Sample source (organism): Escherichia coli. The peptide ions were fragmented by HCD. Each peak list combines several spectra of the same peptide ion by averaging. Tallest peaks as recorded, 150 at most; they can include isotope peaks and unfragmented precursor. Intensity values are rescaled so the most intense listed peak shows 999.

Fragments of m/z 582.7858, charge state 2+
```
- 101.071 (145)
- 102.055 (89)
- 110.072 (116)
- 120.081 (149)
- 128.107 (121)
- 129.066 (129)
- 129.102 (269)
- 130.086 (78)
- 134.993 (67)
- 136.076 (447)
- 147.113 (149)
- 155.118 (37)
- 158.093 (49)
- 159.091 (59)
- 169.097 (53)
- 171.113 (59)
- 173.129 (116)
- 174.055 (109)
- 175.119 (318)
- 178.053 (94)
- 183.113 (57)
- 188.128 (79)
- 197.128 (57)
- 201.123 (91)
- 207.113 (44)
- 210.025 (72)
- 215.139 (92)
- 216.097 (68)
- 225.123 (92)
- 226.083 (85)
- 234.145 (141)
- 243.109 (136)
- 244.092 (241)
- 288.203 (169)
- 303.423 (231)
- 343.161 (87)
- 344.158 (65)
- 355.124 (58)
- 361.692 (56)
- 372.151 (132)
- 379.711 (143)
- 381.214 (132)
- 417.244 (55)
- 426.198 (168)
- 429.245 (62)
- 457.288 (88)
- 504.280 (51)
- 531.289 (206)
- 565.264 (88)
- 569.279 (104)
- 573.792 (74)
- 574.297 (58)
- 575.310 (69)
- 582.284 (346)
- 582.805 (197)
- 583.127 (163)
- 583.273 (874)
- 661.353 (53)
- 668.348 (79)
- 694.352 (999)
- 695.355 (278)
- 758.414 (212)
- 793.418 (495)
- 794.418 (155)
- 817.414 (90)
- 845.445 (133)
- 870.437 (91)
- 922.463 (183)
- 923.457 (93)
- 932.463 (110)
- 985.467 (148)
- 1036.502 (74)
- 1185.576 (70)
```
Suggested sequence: GANEVYNEIR
Est. probability: 99%
Mods: none; Organism: Escherichia coli
Labelled peaks: 694.352: y(5); 793.418: y(6); 136.076: imm(Y); 175.119: y(1); 695.355: y(5) iso1; 244.092: NE internal; 531.289: y(4); 922.463: y(7); 288.203: y(2); 794.418: y(6) iso1; 101.071: a(2); 243.109: b(3); 372.151: b(4); 129.066: b(2); 923.457: y(7) iso1; 102.055: imm(E); 343.161: NEV internal; 226.083: b(3)-17; 1036.502: y(8); 216.097: NE-28 internal; 344.158: a(4); 355.124: b(4)-17; 417.244: y(3); 158.093: y(1)-17